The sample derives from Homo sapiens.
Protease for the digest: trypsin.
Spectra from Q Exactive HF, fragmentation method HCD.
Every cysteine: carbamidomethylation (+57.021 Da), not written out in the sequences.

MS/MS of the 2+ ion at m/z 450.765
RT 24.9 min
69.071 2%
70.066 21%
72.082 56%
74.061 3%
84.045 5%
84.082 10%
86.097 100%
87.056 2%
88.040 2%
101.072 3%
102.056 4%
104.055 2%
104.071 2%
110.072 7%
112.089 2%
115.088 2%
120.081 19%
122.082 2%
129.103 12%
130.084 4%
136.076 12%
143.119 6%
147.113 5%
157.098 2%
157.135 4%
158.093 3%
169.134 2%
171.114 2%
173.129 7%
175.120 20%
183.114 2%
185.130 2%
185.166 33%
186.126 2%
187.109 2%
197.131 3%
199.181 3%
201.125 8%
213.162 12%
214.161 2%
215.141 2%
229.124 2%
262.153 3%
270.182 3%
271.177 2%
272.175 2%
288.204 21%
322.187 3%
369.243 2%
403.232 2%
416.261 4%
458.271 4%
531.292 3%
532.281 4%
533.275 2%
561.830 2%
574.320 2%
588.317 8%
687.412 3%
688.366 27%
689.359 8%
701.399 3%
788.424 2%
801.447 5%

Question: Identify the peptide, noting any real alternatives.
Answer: VLGVEN[+0.9840]LR
Confidence: 99%
Other candidates: none in contention

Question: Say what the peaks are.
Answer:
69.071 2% [?]
70.066 21% [?]
72.082 56% [V immonium]
74.061 3% [?]
84.045 5% [E-18 immonium]
84.082 10% [?]
86.097 100% [L/I immonium]
87.056 2% [?]
88.040 2% [?]
101.072 3% [?]
102.056 4% [E immonium]
104.055 2% [?]
104.071 2% [?]
110.072 7% [?]
112.089 2% [R-17 immonium]
115.088 2% [?]
120.081 19% [?]
122.082 2% [?]
129.103 12% [internal GV-28]
130.084 4% [?]
136.076 12% [?]
143.119 6% [internal LG-28]
147.113 5% [?]
157.098 2% [internal GV]
157.135 4% [?]
158.093 3% [y(1)-17]
169.134 2% [?]
171.114 2% [internal LG]
173.129 7% [?]
175.120 20% [y(1)]
183.114 2% [?]
185.130 2% [?]
185.166 33% [a(2)]
186.126 2% [?]
187.109 2% [?]
197.131 3% [?]
199.181 3% [?]
201.125 8% [?]
213.162 12% [b(2)]
214.161 2% [?]
215.141 2% [?]
229.124 2% [?]
262.153 3% [?]
270.182 3% [b(3)]
271.177 2% [y(2)-17]
272.175 2% [?]
288.204 21% [y(2)]
322.187 3% [?]
369.243 2% [b(4)]
403.232 2% [y(3)]
416.261 4% [?]
458.271 4% [?]
531.292 3% [?]
532.281 4% [y(4)]
533.275 2% [?]
561.830 2% [?]
574.320 2% [?]
588.317 8% [?]
687.412 3% [?]
688.366 27% [y(6)]
689.359 8% [?]
701.399 3% [?]
788.424 2% [?]
801.447 5% [y(7)]

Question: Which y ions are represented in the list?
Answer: y1, y2, y3, y4, y6 and y7.